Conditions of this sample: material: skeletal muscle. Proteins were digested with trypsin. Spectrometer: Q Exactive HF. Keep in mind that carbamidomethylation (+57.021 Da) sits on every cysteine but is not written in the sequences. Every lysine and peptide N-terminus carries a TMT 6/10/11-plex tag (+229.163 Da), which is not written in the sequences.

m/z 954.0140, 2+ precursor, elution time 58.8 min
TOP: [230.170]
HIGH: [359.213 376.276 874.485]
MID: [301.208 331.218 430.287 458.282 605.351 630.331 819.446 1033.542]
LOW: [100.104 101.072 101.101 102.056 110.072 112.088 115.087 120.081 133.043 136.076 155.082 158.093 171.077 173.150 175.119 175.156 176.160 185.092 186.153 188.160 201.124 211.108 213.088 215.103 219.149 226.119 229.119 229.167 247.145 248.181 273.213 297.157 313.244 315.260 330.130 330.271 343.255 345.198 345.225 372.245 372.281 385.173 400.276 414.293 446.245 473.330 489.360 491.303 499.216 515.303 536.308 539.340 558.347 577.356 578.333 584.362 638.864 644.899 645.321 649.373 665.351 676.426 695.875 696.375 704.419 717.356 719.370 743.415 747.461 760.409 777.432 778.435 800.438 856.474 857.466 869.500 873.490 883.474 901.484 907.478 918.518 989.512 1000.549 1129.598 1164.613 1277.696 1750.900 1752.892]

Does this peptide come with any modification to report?
None to report.

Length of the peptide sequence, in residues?
Residue count: 13.

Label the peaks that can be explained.
376.276 y1, 491.303 y2, 578.333 y3, 649.373 y4, 777.432 y5, 874.485 y6, 989.512 y7, 359.213 b1, 458.282 b2, 605.351 b3, 704.419 b4, 819.446 b5, 918.518 b6, 1033.542 b7, 760.409 y5-NH3, 856.474 y6-H2O, 857.466 y6-NH3, 331.218 a1, 430.287 a2, 577.356 a3, 676.426 a4, 185.092 internal DP-CO, 213.088 internal DP, 215.103 internal VD, 219.149 internal VF-CO, 226.119 internal PQ, 247.145 internal VF, 297.157 internal PQA, 330.130 internal DVD, 499.216 internal PQASD, 101.072 Imm-Q, 102.056 Imm-E, 120.081 Imm-F, 230.170 tag ion

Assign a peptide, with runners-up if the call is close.
EVFVDVDPQASDK
How sure: 0.99
Alternative assignments: none close